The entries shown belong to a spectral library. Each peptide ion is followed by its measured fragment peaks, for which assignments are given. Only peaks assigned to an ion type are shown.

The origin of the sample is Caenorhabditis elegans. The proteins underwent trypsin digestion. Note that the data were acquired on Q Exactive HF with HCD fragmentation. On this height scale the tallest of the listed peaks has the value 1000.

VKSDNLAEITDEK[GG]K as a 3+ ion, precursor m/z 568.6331
129.10 = 751 (y1-H2O)
130.09 = 111 (y1-NH3)
147.11 = 162 (y1)
173.09 = 105 (internal AE-CO)
187.14 = 97 (internal IT-CO)
189.09 = 112 (internal TD-CO)
201.09 = 147 (internal AE)
215.14 = 250 (internal IT)
217.08 = 255 (internal TD)
317.11 = 88 (internal SDN)
389.25 = 263 (y2)
430.19 = 101 (internal SDNL)
518.29 = 214 (y3)
544.27 = 155 (b5)
588.26 = 105 (internal TDEK[GG])
633.32 = 462 (y4)
657.36 = 269 (b6)
728.39 = 179 (b7)
734.37 = 1000 (y5)
847.45 = 320 (y6)
857.44 = 590 (b8)
958.49 = 114 (y7-H2O)
976.49 = 288 (y7)
1047.53 = 92 (y8)
Conf.: 99%

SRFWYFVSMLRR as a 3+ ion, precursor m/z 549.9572
120.08 = 1000 (immonium F)
136.08 = 247 (immonium Y)
159.09 = 61 (immonium W)
175.12 = 359 (y1)
227.11 = 204 (b2-NH3)
331.69 = 86 (y5^2)
427.28 = 67 (y3-NH3)
536.29 = 105 (y8^2)
543.95 = 73 (precursor-H2O^3)
544.29 = 172 (precursor-NH3^3)
577.29 = 125 (b4)
629.33 = 159 (y9^2)
645.35 = 279 (y5-NH3)
662.38 = 182 (y5)
702.87 = 263 (y10^2)
737.38 = 129 (b11^2)
737.88 = 152 (b11^2 13C)
740.35 = 373 (b5)
744.42 = 165 (y6-NH3)
761.45 = 59 (y6)
887.42 = 248 (b6)
Conf.: 99%

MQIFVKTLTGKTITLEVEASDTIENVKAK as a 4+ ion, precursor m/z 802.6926
229.12 = 93 (internal EV)
243.08 = 152 (b2-NH3)
260.11 = 1000 (b2)
261.16 = 70 (internal IF)
344.18 = 88 (internal TLE)
346.24 = 207 (y3)
373.19 = 329 (b3)
445.31 = 95 (y4)
451.77 = 103 (y8^2)
520.26 = 112 (b4)
552.80 = 107 (y10^2)
559.36 = 224 (y5)
588.32 = 96 (y11^2)
602.34 = 82 (b16^3)
619.33 = 129 (b5)
652.84 = 67 (y12^2)
670.39 = 72 (y6-H2O)
688.40 = 655 (y6)
873.96 = 109 (y16^2)
894.01 = 76 (b16-H2O^2)
894.51 = 111 (b16-NH3^2)
902.53 = 333 (y8)
903.01 = 280 (b16^2)
903.52 = 395 (b16^2 13C)
945.86 = 89 (y26^3)
952.55 = 169 (b17^2)
961.55 = 91 (b8)
981.03 = 81 (y18^2)
983.56 = 138 (y27^3)
1017.07 = 109 (b18^2)
1017.56 = 483 (y9)
1062.60 = 109 (b9)
1104.59 = 607 (y10)
1153.62 = 92 (b21^2)
1175.63 = 433 (y11)
1304.67 = 273 (y12)
1403.74 = 101 (y13)
Conf.: 99%